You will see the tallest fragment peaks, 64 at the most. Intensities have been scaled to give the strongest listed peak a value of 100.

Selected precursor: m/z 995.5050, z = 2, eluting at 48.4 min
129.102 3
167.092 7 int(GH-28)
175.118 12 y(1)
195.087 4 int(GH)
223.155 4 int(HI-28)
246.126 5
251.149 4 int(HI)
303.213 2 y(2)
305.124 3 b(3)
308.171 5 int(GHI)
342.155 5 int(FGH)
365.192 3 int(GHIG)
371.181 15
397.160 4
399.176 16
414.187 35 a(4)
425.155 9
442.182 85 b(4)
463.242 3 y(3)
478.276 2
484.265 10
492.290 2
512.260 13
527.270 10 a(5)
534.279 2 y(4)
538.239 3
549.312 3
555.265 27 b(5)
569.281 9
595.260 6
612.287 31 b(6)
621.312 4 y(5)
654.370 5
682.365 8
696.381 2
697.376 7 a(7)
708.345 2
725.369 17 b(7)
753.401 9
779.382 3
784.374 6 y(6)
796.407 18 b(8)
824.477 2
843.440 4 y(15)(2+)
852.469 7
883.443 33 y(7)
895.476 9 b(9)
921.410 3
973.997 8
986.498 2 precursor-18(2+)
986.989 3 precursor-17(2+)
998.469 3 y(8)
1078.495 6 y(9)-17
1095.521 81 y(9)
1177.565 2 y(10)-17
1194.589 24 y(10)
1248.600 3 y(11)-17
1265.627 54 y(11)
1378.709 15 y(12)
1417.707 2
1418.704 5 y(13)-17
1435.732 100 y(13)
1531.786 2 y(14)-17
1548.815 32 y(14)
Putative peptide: (+43.01)-GFGHIGIAVPDVYSAC(+57.02)KR (0.99)
Modified residues: carbamylation on the N-terminus and carbamidomethylation on C16
Molecular formula: C88H136N26O25S
Precursor error: +3.2 ppm
Explained intensity: 82%
Bond coverage: 15 of 17
Order not shown by the fragments: G1-G3

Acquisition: The sample analysed here came from Homo sapiens. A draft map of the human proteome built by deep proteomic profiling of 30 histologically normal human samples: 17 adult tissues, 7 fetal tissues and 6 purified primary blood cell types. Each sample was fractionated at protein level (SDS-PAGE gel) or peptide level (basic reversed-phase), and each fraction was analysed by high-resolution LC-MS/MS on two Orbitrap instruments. Sample conditions: clinical group: histologically normal; time: fetal; material: testis; extract: basic reversed-phase peptide fractionation; method: basic reversed-phase fractionation, LTQ Orbitrap Elite; fraction: 14. The digest was prepared with trypsin. These are HCD spectra.